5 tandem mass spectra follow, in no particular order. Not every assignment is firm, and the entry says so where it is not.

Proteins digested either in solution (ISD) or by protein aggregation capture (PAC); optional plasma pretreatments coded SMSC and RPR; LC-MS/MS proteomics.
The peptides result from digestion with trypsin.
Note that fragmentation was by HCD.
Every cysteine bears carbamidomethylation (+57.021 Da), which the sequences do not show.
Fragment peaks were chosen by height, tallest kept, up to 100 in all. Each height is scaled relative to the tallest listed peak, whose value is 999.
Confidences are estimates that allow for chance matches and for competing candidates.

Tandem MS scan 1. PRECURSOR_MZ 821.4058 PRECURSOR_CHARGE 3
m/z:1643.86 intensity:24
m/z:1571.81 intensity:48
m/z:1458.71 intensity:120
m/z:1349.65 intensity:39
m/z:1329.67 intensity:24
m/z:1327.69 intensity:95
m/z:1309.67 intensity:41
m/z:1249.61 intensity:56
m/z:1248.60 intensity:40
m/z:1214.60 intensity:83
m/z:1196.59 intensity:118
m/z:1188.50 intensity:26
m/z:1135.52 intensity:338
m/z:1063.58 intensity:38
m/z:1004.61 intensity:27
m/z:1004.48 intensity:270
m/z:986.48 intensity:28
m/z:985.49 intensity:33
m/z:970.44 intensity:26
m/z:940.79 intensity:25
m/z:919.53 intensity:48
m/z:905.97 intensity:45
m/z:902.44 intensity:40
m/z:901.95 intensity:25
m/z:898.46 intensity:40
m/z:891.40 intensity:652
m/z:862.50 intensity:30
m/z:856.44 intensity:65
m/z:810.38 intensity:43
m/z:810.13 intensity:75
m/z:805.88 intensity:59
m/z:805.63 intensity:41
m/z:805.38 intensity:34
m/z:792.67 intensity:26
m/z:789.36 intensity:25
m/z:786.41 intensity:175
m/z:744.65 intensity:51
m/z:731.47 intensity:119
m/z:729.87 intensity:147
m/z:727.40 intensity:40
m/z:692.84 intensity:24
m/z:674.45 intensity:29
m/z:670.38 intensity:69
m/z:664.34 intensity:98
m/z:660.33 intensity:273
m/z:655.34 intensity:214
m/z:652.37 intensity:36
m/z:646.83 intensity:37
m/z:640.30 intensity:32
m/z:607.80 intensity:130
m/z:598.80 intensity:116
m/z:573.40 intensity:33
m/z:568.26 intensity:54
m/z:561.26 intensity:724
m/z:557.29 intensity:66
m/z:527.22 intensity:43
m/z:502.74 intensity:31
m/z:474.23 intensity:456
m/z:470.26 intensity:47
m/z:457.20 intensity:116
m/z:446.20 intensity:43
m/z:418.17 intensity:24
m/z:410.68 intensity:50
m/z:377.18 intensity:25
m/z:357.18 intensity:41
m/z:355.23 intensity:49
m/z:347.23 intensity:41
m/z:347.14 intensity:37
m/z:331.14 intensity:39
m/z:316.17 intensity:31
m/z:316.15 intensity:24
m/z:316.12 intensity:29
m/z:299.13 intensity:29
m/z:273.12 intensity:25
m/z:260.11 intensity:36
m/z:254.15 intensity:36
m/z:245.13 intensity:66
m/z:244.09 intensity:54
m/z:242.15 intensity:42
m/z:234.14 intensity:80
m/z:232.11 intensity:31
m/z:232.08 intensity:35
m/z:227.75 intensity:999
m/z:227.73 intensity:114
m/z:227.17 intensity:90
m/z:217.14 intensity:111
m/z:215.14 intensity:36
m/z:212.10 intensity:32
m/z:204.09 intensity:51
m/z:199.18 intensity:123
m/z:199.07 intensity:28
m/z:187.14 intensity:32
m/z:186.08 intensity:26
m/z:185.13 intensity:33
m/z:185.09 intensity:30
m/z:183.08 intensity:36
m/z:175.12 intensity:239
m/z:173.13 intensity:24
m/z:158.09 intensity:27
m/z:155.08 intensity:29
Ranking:
1. LLQDSLGGNSQTIMIACVSPSDR (confidence 99%)
Elemental formula: C101H172N30O37S2 | Precursor neutral mass: 2461.196 Da
Peak annotations: 561.26 y(5)+, 891.40 y(8)+, 474.23 y(4)+, 1135.52 y(10)+, 660.33 y(6)+, 1004.48 y(9)+, 175.12 y(1)+, 199.18 a(2)+, 1458.71 b(14)+, 1196.59 b(12)-H2O+, 457.20 y(4)-NH3+, 217.14 IM-CO internal, 1327.69 b(13)+, 227.17 b(2)+, 1214.60 b(12)+, 670.38 b(6)+, 557.29 b(5)+, 245.13 IM internal, 244.09 QD internal, 568.26 y(10)++, 410.68 y(7)++, 355.23 b(3)+, 1571.81 b(15)+, 470.26 b(4)+, 446.20 y(8)++, 242.15 LQ internal, 1309.67 b(13)-H2O+, 357.18 LQD internal, 727.40 b(7)+, 1248.60 y(11)+, 898.46 b(9)+, 331.14 ACV internal, 1349.65 y(12)+, 347.14 CVS internal, 652.37 b(6)-H2O+, 260.11 CV internal, 215.14 TI internal, 232.08 AC internal, 985.49 b(10)+, 185.13 IA internal, 187.14 TI-CO internal, 316.17 MIA internal, 502.74 y(9)++, 232.11 CV-CO internal, 185.09 SP internal, 316.12 GGNS internal, 986.48 y(9)-H2O+, 158.09 y(1)-NH3+, 273.12 y(2)-NH3+, 377.18 y(3)+, 418.17 ACVS internal, 316.15 DSL internal

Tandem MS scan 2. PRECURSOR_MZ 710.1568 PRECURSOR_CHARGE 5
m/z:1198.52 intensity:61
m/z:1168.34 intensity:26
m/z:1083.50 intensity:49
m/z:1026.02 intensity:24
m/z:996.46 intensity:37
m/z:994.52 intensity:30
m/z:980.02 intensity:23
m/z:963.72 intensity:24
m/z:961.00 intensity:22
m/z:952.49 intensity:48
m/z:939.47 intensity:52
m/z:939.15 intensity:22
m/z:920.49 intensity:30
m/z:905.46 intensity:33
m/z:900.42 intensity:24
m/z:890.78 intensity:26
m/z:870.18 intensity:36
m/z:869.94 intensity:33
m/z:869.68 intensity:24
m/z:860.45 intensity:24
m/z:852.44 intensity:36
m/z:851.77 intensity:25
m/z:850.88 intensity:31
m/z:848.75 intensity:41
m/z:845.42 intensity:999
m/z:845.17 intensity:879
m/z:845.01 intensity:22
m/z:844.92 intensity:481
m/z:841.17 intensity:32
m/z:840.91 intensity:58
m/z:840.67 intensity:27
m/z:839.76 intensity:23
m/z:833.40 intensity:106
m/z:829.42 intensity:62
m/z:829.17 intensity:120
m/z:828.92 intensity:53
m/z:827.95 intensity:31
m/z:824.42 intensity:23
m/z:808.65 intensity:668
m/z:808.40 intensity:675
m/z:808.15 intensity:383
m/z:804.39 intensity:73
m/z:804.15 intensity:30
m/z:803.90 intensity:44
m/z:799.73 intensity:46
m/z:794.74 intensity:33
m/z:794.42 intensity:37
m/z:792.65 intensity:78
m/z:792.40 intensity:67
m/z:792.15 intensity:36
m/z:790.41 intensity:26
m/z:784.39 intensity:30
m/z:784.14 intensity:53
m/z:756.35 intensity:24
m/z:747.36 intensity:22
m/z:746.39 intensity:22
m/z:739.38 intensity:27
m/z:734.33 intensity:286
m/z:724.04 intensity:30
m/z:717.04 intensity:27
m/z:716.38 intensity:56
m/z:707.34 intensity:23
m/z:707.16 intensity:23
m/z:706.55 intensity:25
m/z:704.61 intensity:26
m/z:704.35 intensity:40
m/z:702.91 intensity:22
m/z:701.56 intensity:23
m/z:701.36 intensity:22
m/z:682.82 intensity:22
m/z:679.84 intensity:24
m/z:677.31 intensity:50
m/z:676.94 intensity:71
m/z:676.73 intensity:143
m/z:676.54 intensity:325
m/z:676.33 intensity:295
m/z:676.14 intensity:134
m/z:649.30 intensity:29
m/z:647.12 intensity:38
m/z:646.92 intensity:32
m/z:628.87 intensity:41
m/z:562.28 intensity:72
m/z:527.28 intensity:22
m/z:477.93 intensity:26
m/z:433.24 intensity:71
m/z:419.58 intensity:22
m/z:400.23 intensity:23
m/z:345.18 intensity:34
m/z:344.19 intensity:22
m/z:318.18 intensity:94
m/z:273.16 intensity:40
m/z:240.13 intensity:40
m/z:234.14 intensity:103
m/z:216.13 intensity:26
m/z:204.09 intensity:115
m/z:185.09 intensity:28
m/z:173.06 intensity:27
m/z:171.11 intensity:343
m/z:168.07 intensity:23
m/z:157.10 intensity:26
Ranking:
1. AVFPSIVGRPRHQGVM(ox)VGMGQKDSYVGDEAQSK (confidence 70%)
2. AVFPSIVGRPRHQGVMVGM(ox)GQKDSYVGDEAQSK (confidence 20%)
These differ only in where the modification sits.
Precursor neutral mass: 3545.748 Da
Peak annotations, assuming the first: 171.11 b(2)+, 676.54 y(31)^5 2nd isotope, 676.33 y(31)^5 isotope, 734.33 y(7)+, 676.73 y(31)^5 3rd isotope, 676.14 y(31)^5, 833.40 y(8)+, 234.14 y(2)+, 318.18 b(3)+, 562.28 y(5)+, 433.24 y(4)+, 1198.52 y(11)+, 677.31 y(6)+, 1083.50 y(10)+, 996.46 y(9)+, 345.18 y(3)-NH3+, 905.46 b(25)+++, 649.30 y(18)+++, 216.13 y(2)-H2O+, 706.55 prec-H2O^5, 756.35 y(14)++, 344.19 y(3)-H2O+

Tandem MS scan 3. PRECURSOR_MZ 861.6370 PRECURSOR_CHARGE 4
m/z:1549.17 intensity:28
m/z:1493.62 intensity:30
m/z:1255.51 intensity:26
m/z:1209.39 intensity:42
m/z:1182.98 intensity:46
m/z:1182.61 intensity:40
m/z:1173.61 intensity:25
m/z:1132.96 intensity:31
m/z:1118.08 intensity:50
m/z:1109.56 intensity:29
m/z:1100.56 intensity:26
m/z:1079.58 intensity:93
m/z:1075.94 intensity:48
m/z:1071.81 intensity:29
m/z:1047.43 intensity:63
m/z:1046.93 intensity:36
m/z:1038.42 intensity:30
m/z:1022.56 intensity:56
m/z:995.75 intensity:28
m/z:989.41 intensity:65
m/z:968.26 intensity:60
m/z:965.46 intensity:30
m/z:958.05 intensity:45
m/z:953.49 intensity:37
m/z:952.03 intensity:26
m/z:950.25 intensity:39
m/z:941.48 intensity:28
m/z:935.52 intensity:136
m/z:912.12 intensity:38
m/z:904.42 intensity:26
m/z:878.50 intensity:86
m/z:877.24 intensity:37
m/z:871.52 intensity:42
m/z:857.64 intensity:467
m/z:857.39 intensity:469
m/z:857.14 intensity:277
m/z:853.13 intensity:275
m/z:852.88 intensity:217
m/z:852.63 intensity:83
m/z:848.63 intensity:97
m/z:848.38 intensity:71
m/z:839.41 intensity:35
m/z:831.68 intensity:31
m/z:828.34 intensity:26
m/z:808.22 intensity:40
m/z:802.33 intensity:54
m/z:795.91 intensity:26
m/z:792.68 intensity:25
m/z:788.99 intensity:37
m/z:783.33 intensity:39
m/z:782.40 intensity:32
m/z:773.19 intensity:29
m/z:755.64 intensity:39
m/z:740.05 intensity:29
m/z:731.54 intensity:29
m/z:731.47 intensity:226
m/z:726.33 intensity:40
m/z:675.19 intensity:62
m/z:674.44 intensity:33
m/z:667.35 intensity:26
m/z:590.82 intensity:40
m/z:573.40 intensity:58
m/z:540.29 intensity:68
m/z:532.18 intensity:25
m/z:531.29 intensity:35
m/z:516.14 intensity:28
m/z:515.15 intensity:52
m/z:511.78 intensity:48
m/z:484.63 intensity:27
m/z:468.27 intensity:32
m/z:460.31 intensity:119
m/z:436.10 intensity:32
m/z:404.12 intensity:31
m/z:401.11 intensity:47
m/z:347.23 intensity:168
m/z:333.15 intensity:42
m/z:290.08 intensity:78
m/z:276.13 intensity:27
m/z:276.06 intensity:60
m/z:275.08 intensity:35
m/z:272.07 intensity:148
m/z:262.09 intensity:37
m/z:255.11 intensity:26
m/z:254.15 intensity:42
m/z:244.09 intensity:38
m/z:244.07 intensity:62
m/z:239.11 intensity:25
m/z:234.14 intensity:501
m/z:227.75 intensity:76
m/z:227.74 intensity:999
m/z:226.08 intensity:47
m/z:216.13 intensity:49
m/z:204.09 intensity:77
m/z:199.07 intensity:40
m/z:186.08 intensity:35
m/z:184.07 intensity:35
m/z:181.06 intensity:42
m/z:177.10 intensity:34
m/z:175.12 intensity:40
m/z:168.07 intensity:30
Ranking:
1. ECENCDCLQGFQLTHSLGGGTGSGM(ox)GTLLISK (confidence 99%)
Elemental formula: C140H227N41O52S4 | Precursor neutral mass: 3442.519 Da
Peak annotations: 234.14 y(2)+, 857.39 prec-NH3++++, 857.64 prec-NH3++++ isotope, 857.14 prec-H2O++++, 731.47 y(7)+, 347.23 y(3)+, 272.07 b(2)-H2O+, 935.52 y(9)+, 460.31 y(4)+, 1079.58 y(11)+, 878.50 y(8)+, 290.08 b(2)+, 540.29 y(11)++, 1047.43 b(17)++ isotope, 675.19 b(5)-H2O+, 968.26 b(7)+, 276.06 CD internal, 573.40 y(5)+, 1022.56 y(10)+, 515.15 b(4)-H2O+, 1118.08 y(23)++, 216.13 y(2)-H2O+, 511.78 y(10)++, 226.08 EN-H2O internal, 401.11 b(3)-H2O+, 1182.98 b(21)++, 871.52 y(9)-CH4SO+, 333.15 QGF internal, 1209.39 b(9)+, 590.82 y(12)++, 808.22 b(6)+, 950.25 b(7)-H2O+, 244.09 EN internal, 262.09 a(2)+, 1046.93 b(17)++, 531.29 y(11)-H2O++, 275.08 NC internal, 674.44 y(6)+, 436.10 CDC internal, 468.27 y(9)++, 404.12 CEN internal, 1038.42 b(17)-NH3++, 1109.56 y(23)-NH3++, 1549.17 b(29)++, 516.14 b(4)-NH3+, 276.13 FQ internal, 667.35 y(15)-H2O++, 239.11 TH internal

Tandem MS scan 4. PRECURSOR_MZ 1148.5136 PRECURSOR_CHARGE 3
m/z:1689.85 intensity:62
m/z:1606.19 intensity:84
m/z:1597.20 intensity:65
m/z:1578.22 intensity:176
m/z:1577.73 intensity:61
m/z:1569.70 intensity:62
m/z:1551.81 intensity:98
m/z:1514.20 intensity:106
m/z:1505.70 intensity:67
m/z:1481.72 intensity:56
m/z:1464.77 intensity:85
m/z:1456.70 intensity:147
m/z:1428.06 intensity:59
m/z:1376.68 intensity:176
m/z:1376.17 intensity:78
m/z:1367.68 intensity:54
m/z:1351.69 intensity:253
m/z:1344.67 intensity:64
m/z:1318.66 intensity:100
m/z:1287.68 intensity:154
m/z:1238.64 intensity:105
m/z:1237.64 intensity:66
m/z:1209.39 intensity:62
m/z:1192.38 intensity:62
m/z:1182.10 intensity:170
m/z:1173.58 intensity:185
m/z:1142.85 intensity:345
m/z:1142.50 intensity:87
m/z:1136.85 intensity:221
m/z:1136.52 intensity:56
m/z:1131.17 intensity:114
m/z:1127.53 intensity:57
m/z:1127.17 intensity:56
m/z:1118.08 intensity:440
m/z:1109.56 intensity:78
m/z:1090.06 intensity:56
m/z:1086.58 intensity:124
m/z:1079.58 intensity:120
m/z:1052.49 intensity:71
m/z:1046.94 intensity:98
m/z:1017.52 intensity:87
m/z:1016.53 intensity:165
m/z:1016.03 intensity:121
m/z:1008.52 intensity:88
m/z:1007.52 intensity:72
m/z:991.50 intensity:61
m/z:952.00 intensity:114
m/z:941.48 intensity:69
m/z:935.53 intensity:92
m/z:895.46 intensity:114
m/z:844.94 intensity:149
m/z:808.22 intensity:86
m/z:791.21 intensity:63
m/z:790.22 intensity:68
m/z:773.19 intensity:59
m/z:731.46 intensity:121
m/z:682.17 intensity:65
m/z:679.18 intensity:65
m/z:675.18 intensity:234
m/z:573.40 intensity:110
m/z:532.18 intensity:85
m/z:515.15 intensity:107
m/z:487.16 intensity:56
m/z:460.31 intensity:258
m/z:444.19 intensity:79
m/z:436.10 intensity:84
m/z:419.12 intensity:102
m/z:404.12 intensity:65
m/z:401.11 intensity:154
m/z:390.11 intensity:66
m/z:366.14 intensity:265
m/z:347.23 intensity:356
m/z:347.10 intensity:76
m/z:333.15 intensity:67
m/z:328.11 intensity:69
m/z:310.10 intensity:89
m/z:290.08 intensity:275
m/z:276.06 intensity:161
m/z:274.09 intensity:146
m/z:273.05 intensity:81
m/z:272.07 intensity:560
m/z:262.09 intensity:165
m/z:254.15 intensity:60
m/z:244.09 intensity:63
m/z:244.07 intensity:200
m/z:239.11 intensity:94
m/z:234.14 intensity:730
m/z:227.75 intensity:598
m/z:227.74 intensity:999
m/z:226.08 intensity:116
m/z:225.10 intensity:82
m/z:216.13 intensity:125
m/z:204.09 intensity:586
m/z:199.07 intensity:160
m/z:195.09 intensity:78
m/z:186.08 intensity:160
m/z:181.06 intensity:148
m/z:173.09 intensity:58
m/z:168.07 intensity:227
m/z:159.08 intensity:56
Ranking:
1. ECENCDCLQGFQLTHSLGGGTGSGM(ox)GTLLISK (confidence 99%)
Elemental formula: C140H227N41O52S4 | Precursor neutral mass: 3442.519 Da
Peak annotations: 234.14 y(2)+, 272.07 b(2)-H2O+, 1118.08 y(23)++, 347.23 y(3)+, 1142.85 prec-NH3+++, 290.08 b(2)+, 460.31 y(4)+, 1351.69 y(15)+, 675.18 b(5)-H2O+, 1173.58 y(24)-NH3++, 1578.22 y(30)++ isotope, 1376.68 y(27)++ isotope, 1182.10 y(24)++, 262.09 a(2)+, 1016.53 y(21)++ isotope, 276.06 CD internal, 1287.68 y(15)-CH4SO+, 401.11 b(3)-H2O+, 844.94 y(18)++, 216.13 y(2)-H2O+, 731.46 y(7)+, 1016.03 y(21)++, 1079.58 y(11)+, 226.08 EN-H2O internal, 952.00 y(20)++, 895.46 y(19)++, 573.40 y(5)+, 515.15 b(4)-H2O+, 1238.64 y(25)++, 419.12 b(3)+, 1318.66 y(26)++, 1046.94 b(17)++, 1551.81 y(17)+, 239.11 TH internal, 935.53 y(9)+, 1142.50 prec-H2O+++, 808.22 b(6)+, 1464.77 y(16)+, 436.10 CDC internal, 225.10 HS internal, 1109.56 y(23)-NH3++, 1376.17 y(27)++, 1007.52 y(21)-NH3++, 790.22 b(6)-H2O+, 333.15 QGF internal, 1237.64 y(13)+, 390.11 NCD internal, 404.12 CEN internal, 244.09 EN internal, 1209.39 b(9)+, 1577.73 y(30)++, 159.08 GT internal

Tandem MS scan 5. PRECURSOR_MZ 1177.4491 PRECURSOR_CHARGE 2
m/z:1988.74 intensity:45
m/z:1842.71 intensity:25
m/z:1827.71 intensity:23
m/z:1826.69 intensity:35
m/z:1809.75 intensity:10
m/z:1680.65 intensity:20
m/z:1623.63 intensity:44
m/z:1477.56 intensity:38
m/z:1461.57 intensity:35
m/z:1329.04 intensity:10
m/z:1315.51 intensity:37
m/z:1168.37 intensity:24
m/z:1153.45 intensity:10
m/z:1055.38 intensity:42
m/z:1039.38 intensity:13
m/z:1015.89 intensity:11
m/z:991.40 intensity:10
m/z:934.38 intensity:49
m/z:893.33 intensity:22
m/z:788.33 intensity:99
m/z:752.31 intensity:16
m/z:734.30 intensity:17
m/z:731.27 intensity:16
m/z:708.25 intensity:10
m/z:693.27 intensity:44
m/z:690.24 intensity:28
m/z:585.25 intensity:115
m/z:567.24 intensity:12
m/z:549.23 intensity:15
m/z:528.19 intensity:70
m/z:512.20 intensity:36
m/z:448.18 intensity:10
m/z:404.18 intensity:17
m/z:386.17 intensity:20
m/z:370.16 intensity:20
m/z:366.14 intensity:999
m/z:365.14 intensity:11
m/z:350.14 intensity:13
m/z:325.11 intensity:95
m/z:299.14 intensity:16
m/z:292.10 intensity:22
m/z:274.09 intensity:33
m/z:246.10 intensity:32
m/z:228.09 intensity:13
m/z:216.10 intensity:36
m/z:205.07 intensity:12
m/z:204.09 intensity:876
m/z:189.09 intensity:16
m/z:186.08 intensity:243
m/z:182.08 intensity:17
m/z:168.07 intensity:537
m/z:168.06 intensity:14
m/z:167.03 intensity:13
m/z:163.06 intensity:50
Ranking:
1. AEQGSEEEGEGEEEEEEGGESK (confidence 60%)
Precursor neutral mass: 2352.884 Da
Peak annotations: 1623.63 y(15)+, 1477.56 y(14)-NH3+, 386.17 b(4)+